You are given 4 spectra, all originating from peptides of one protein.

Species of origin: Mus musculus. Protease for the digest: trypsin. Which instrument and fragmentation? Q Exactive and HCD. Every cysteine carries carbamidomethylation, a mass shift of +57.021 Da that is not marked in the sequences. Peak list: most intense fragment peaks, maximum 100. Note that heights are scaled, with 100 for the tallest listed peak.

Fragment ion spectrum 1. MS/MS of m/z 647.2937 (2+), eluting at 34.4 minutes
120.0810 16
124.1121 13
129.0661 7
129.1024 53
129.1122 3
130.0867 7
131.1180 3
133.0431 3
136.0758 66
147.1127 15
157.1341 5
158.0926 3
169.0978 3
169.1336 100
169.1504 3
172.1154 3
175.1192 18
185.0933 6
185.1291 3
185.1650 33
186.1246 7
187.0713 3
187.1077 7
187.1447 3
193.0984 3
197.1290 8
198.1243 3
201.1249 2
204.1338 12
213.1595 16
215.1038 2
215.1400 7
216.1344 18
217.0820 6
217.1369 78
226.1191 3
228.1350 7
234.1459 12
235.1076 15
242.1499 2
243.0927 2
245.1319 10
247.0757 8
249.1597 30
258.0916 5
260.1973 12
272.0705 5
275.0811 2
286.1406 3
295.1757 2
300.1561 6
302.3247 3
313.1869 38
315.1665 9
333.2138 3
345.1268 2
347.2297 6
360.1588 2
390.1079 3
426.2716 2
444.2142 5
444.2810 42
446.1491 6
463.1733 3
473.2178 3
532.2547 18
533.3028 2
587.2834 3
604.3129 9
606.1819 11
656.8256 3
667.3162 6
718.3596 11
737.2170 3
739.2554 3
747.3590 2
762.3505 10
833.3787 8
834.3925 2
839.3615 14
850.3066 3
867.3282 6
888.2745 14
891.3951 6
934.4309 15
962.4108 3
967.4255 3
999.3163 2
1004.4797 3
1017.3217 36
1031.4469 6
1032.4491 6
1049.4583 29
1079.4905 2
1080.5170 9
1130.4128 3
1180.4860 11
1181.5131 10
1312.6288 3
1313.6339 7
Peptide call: IMDTDNCPSKI
Chance of being right: 0.99
Labelled peaks:
- 133.04: imm(C(cam))
- 217.14: a_2
- 245.13: b_2
- 260.20: y_2
- 295.18: int. PSK-H2O
- 313.19: int. PSK
- 347.23: y_3
- 360.16: b_3
- 390.11: int. DNC
- 426.27: y_4-H2O
- 444.28: y_4
- 446.15: int. DTDN
- 473.22: int. CPSK
- 587.28: y_5-NH3
- 604.31: y_5
- 718.36: y_6
- 833.38: y_7
- 850.31: b_7
- 934.43: y_8
- 1031.45: y_9-H2O
- 1032.45: y_9-H2O 13C
- 1049.46: y_9

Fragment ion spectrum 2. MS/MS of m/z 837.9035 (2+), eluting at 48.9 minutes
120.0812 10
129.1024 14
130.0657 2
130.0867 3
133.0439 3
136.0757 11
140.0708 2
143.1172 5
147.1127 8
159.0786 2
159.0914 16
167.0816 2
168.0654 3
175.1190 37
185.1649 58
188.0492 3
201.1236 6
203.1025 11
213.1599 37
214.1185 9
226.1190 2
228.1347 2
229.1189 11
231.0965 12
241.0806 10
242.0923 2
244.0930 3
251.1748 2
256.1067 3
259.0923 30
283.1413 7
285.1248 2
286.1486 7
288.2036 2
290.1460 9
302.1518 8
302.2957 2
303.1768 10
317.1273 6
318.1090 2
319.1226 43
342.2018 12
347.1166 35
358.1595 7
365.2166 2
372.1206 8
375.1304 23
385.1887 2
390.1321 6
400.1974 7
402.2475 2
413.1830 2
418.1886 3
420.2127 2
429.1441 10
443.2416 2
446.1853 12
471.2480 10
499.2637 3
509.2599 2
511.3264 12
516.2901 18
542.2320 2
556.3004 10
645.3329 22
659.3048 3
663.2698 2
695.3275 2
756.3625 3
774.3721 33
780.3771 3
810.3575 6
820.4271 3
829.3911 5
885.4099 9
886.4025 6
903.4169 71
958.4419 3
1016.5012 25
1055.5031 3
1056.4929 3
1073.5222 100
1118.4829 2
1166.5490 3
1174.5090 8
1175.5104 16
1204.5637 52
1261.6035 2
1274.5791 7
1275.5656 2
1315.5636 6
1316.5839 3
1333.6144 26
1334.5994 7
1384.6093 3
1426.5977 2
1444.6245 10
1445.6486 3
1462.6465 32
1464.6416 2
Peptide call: LVEEMGIEEENVQR
Chance of being right: 0.99
Labelled peaks:
- 175.12: y_1
- 185.16: a_2
- 201.12: int. VE-CO
- 213.16: b_2
- 214.12: int. NV
- 228.13: int. VQ
- 229.12: int. VE
- 231.10: int. EE-CO
- 241.08: int. EE-H2O
- 244.09: int. EN
- 259.09: int. EE
- 286.15: y_2-NH3
- 302.15: int. MGI
- 303.18: y_2
- 342.20: b_3
- 358.16: int. VEE
- 372.12: int. EEM-H2O
- 390.13: int. EEM
- 402.25: y_3
- 471.25: b_4
- 499.26: y_4-NH3
- 516.29: y_4
- 645.33: y_5
- 659.30: b_6
- 756.36: y_6-H2O
- 774.37: y_6
- 829.39: prec-NH3++
- 885.41: y_7-H2O
- 903.42: y_7
- 1016.50: y_8
- 1055.50: y_9-H2O
- 1056.49: y_9-NH3
- 1073.52: y_9
- 1204.56: y_10
- 1316.58: y_11-NH3
- 1333.61: y_11
- 1444.62: y_12-H2O
- 1462.65: y_12

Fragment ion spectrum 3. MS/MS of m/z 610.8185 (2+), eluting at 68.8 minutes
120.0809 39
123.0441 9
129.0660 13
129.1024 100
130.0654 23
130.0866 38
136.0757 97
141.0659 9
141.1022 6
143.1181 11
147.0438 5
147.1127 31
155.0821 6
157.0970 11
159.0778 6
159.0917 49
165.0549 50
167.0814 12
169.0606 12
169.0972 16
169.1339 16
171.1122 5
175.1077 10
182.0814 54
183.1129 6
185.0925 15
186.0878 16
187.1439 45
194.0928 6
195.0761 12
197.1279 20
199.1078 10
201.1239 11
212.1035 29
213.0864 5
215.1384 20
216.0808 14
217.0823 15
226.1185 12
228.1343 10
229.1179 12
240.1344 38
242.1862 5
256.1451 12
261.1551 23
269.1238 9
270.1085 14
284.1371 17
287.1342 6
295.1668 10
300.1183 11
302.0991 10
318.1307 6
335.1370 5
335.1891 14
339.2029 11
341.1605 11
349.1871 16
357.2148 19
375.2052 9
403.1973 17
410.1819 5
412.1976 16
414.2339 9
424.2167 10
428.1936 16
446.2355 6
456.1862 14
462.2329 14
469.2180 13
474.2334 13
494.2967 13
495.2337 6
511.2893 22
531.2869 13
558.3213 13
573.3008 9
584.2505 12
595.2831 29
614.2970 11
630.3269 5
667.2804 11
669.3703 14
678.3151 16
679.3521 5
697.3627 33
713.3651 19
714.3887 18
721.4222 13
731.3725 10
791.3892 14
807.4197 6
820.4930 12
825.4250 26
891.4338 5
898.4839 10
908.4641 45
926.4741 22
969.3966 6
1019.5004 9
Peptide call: KIDGPWQTIY
Chance of being right: 0.99
Labelled peaks:
- 136.08: imm(Y)
- 159.09: imm(W)
- 182.08: y_1
- 242.19: b_2
- 256.15: b_5++
- 270.11: int. DGP
- 295.17: y_2
- 339.20: b_3-H2O
- 341.16: int. GPW
- 349.19: b_6++
- 357.21: b_3
- 412.20: int. PWQ
- 414.23: b_4
- 456.19: int. DGPW
- 469.22: int. GPWQ
- 511.29: b_5
- 669.37: a_6
- 679.35: b_6-H2O
- 697.36: b_6
- 825.43: b_7
- 898.48: a_8
- 908.46: b_8-H2O
- 926.47: b_8

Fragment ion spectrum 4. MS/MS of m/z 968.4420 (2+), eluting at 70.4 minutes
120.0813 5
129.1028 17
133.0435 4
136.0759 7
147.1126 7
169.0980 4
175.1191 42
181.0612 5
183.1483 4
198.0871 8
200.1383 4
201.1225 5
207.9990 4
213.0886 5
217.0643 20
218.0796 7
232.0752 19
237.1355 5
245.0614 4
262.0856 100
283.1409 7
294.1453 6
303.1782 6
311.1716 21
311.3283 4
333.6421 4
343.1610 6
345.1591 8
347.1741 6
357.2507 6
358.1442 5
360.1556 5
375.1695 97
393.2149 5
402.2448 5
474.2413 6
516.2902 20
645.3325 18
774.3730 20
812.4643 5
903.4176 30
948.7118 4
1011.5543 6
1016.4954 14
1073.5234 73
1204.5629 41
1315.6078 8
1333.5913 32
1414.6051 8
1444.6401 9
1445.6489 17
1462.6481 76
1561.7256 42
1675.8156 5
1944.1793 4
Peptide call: M[Oxidation]NLVEEMGIEEENVQR
Chance of being right: 0.99
Labelled peaks:
- 175.12: y_1
- 198.09: b_2-CH4SO
- 245.06: b_2-NH3
- 262.09: b_2
- 303.18: y_2
- 311.17: b_3-CH4SO
- 343.16: int. ENV
- 347.17: a_3
- 358.14: b_3-NH3
- 375.17: b_3
- 402.24: y_3
- 474.24: b_4
- 516.29: y_4
- 645.33: y_5
- 774.37: y_6
- 903.42: y_7
- 1016.50: y_8
- 1073.52: y_9
- 1204.56: y_10
- 1315.61: y_11-H2O
- 1444.64: y_12-H2O
- 1462.65: y_12
- 1561.73: y_13

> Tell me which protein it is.
Probasin (Pbsn, O08976).

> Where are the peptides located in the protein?
KIDGPWQTIY (25-34), MNLVEEMGIEEENVQR (146-161), LVEEMGIEEENVQR (148-161), IMDTDNCPSKI (162-172).

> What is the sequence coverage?
Of 174 residues, they cover 37 (21%).